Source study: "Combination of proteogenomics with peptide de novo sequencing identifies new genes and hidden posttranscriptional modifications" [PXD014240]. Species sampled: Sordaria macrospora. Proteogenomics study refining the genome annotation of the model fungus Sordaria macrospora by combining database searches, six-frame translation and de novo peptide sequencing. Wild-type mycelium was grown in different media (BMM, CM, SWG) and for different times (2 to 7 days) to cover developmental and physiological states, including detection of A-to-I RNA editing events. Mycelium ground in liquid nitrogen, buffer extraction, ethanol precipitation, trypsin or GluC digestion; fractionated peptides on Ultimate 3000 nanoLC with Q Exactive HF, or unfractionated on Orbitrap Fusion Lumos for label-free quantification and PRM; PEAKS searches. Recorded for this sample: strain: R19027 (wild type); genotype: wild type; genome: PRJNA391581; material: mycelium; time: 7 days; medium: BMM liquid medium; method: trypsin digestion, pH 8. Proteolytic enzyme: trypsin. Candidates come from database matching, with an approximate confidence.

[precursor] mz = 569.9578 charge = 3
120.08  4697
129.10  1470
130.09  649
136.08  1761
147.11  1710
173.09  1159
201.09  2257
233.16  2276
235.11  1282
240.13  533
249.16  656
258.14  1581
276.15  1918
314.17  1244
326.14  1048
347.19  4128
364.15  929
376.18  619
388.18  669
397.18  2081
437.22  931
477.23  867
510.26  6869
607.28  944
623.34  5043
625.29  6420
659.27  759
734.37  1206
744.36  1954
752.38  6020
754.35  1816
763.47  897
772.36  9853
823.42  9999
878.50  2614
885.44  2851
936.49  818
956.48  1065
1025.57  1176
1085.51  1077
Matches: {"STHALDFLAEIYAEK": "99%"}
PTMs: none
Calculated mass: 1706.8516 Da
Share of listed intensity explained: 76%
Taxon: Sordaria macrospora
Neutral mass: 1706.852 Da
Peaks accounted for:
120.08  4697 "unassigned"
129.10  1470 "y1-H2O+"
130.09  649 "y1-NH3+"
136.08  1761 "Imm-Y"
147.11  1710 "y1+"
173.09  1159 "int(AE-CO)"
201.09  2257 "int(AE)"
233.16  2276 "unassigned"
235.11  1282 "int(YA)"
240.13  533 "unassigned"
249.16  656 "unassigned"
258.14  1581 "y2-H2O+"
276.15  1918 "y2+"
314.17  1244 "int(LAE)"
326.14  1048 "b3+"
347.19  4128 "y3+"
364.15  929 "int(YAE)"
376.18  619 "int(LDF)"
388.18  669 "unassigned"
397.18  2081 "b4+"
437.22  931 "int(HALD)"
477.23  867 "int(AEIY)"
510.26  6869 "unassigned"
607.28  944 "b6-H2O+"
623.34  5043 "y5+"
625.29  6420 "b6+"
659.27  759 "unassigned"
734.37  1206 "y6-H2O+"
744.36  1954 "a7+"
752.38  6020 "y6+"
754.35  1816 "b7-H2O+"
763.47  897 "unassigned"
772.36  9853 "b7+"
823.42  9999 "y7+"
878.50  2614 "unassigned"
885.44  2851 "b8+"
936.49  818 "unassigned"
956.48  1065 "b9+"
1025.57  1176 "unassigned"
1085.51  1077 "unassigned"